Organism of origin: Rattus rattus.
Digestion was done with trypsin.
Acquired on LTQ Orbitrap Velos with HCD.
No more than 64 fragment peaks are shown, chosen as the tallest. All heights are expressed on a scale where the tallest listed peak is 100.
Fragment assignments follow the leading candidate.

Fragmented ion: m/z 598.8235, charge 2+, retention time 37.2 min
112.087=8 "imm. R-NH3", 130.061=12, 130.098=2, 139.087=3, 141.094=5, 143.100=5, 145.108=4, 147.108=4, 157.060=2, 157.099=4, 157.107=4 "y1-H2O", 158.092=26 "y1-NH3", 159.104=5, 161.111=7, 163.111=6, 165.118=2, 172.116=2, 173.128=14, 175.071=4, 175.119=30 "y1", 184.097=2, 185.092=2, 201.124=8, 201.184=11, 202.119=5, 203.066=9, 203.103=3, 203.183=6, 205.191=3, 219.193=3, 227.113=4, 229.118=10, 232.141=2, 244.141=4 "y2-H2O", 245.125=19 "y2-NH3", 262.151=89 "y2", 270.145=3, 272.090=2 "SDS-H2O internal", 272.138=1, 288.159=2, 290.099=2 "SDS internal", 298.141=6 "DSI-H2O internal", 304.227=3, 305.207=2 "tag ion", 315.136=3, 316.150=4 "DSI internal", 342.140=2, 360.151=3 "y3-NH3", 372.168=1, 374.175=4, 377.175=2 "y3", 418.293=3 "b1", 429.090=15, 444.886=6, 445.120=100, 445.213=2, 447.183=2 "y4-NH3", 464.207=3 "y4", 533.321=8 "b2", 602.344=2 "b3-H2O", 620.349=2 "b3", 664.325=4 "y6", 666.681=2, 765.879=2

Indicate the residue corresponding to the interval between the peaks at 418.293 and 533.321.
Spacing 115.028 -> aspartate (D), residue mass 115.027.

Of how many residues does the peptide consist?
It has 8 residues.

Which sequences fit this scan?
[iTRAQ8plex]-IDSISDSR
Reliability: 99%
Not ruled out: -

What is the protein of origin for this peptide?
Zinc finger CCCH type containing 12C (Zc3h12c, A0A8I5XWR9, Rattus norvegicus), residues 768 to 775.